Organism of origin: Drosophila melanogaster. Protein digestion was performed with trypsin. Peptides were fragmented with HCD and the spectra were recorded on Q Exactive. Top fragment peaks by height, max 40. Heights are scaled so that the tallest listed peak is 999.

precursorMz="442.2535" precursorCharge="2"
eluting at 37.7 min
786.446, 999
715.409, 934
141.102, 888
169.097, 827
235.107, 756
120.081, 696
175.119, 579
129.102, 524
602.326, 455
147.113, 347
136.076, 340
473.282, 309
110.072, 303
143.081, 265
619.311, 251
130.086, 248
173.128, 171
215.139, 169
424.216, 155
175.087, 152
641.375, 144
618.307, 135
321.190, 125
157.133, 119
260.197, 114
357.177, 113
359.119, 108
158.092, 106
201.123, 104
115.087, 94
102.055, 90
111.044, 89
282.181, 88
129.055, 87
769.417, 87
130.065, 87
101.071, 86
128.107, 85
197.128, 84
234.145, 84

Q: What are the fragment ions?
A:
  102.055 imm. E
  141.102 a2
  158.092 y1-17
  169.097 b2
  175.119 y1
  282.181 b3
  357.177 int LEN
  473.282 y4
  602.326 y5
  715.409 y6
  769.417 y7-17
  786.446 y7

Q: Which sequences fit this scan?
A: PALENLAR, probability 99%

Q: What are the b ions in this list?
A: b2 and b3.

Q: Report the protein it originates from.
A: ATP-dependent RNA helicase p62 (Rm62, P19109), residues 658 to 665.

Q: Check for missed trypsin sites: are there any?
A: None were missed.